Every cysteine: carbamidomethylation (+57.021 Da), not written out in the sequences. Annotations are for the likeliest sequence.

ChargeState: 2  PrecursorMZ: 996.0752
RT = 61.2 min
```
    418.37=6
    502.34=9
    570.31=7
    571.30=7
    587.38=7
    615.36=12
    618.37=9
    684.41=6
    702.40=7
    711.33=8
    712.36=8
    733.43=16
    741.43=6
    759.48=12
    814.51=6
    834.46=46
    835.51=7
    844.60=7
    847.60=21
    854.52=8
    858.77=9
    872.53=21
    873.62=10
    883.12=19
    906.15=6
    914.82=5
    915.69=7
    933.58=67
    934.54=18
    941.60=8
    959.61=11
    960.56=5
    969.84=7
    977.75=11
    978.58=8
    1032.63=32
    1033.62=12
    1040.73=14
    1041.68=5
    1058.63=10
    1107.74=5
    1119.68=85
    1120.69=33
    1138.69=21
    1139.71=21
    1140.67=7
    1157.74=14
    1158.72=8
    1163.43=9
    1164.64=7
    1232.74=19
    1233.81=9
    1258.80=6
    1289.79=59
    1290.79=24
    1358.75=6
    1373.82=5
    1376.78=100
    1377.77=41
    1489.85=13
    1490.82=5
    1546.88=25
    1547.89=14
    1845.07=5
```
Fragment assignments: {"418.37": "y4", "618.37": "y6", "733.43": "y7", "834.46": "y8", "933.58": "y9", "1032.63": "y10", "1119.68": "y11", "1232.74": "y12", "1289.79": "y13", "1376.78": "y14", "1489.85": "y15", "1546.88": "y16", "847.60": "y17++", "883.12": "y18++", "502.34": "b5", "615.36": "b6", "702.40": "b7", "759.48": "b8", "872.53": "b9", "959.61": "b10", "1058.63": "b11", "1157.74": "b12", "1258.80": "b13", "1373.82": "b14", "1845.07": "b19", "915.69": "y9-H2O", "1358.75": "y14-H2O", "684.41": "b7-H2O", "741.43": "b8-H2O", "854.52": "b9-H2O", "941.60": "b10-H2O", "1040.73": "b11-H2O", "1139.71": "b12-H2O", "587.38": "a6", "844.60": "a9", "835.51": "y8 isotope", "873.62": "b9 isotope", "934.54": "y9 isotope", "960.56": "b10 isotope", "1033.62": "y10 isotope", "1041.68": "b11-H2O isotope", "1120.69": "y11 isotope", "1140.67": "b12-H2O isotope", "1158.72": "b12 isotope", "1233.81": "y12 isotope", "1290.79": "y13 isotope", "1377.77": "y14 isotope", "1490.82": "y15 isotope", "1547.89": "y16 isotope"}
Matches:
  LLAFGISGLSVVTDSLSAIK - confident
PTMs: none
Calculated monoisotopic mass: 1990.1350 Da
Precursor error: +0.4 ppm
Share of listed intensity explained: 88%
Bond coverage: 15 of 19
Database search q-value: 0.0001
Source protein: formate C-acetyltransferase (CHLRE_01g044800v5, A0A2K3E7P1)
Position in protein: 596-615
Organism: Chlamydomonas reinhardtii
Residues the ladder does not order: S15-L16, S17-I19

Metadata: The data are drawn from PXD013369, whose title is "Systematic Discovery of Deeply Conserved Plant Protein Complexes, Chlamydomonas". The biological material was derived from Chlamydomonas reinhardtii. Recorded for this sample: run type: fraction series; material: whole cells; fraction: 50. Digestion was done with trypsin. The data were collected using CID fragmentation. Fragments were measured at unit resolution, so match them within 0.5 m/z.